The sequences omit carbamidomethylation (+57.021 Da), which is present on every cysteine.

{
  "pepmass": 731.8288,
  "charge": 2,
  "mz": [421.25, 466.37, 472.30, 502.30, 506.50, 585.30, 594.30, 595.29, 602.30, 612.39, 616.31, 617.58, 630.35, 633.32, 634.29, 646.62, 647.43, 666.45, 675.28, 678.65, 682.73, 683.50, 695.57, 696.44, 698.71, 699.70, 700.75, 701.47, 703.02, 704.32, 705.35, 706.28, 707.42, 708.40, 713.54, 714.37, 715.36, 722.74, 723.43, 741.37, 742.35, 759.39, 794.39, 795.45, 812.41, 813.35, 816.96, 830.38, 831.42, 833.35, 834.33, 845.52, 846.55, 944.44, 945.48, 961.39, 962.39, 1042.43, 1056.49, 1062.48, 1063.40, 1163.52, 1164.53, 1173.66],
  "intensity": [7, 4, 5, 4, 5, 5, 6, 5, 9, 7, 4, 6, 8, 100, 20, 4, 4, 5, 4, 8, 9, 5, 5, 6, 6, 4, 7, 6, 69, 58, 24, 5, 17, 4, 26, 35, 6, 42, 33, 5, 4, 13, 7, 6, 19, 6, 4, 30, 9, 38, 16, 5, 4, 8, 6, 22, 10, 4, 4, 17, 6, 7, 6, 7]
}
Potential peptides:
  LGETTQEAPDMDR, 0.99
Chemical formula: C58H95N17O25S
Calculated monoisotopic mass: 1461.6406 Da
Precursor mass error: +1.7 ppm
Backbone bonds with an ion: 9 of 12
Neutral mass: 1461.643 Da
Assigned peaks: 421.25 y3, 633.32 y5, 704.32 y6, 833.35 y7, 961.39 y8, 1062.48 y9, 1163.52 y10, 675.28 y12++, 502.30 b5, 630.35 b6, 759.39 b7, 830.38 b8, 1042.43 b10, 1173.66 b11, 616.31 y5-NH3, 944.44 y8-NH3, 612.39 b6-H2O, 741.37 b7-H2O, 812.41 b8-H2O, 602.30 a6, 722.74 p-H2O++, 634.29 y5 13C, 705.35 y6 13C, 831.42 b8 13C, 834.33 y7 13C, 945.48 y8-NH3 13C, 962.39 y8 13C, 1063.40 y9 13C, 1164.53 y10 13C

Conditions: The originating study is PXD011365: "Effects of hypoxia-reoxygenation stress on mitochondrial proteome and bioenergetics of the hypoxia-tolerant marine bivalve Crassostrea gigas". The sample derives from Magallana gigas. The digestion used trypsin. Fragment masses are of low resolution, good to about 0.5 m/z.